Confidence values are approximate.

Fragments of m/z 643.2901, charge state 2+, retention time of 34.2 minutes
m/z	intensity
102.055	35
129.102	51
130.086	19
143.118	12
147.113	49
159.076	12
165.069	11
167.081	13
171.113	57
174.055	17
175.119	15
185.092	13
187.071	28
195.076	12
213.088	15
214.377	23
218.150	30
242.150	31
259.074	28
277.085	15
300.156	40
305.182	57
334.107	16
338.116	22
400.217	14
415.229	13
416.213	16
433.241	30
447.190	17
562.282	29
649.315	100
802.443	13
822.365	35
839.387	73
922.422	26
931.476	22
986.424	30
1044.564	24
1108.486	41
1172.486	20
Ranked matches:
- LGEM(+15.99)W(+3.99)SEQSAK (confidence 0.90)
Modifications: oxidation on M4 and oxidation to kynurenine on W5 | Molecular formula: C53H84N14O21S | Mass error: +0.0 ppm | Bond coverage: 10 of 10 | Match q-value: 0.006 | Order not shown by the fragments: none
Interpreted peaks: Imm-E (102.06), y1-H2O (129.10), y1-NH3 (130.09), a2 (143.12), y1 (147.11), int SA (159.08), b2 (171.11), int GE (187.07), y2 (218.15), int EM(+15.99)-H2O (259.07), int EM(+15.99) (277.09), b3 (300.16), y3 (305.18), int GEM(+15.99) (334.11), int M(+15.99)W(+3.99) (338.12), y4-H2O (415.23), y4-NH3 (416.21), y4 (433.24), b4 (447.19), y5 (562.28), y6 (649.32), y7-NH3 (822.37), y7 (839.39), y8-CH4SO (922.42), y8 (986.42), y10-CH4SO (1108.49), y10 (1172.49)

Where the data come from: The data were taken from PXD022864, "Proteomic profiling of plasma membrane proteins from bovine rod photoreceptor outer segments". The study's record names Bos taurus and Mus musculus. Experimental condition: material: retina serial section; section number: 6. The peptides result from digestion with trypsin. The spectra come from Q Exactive HF, and fragmentation was by HCD.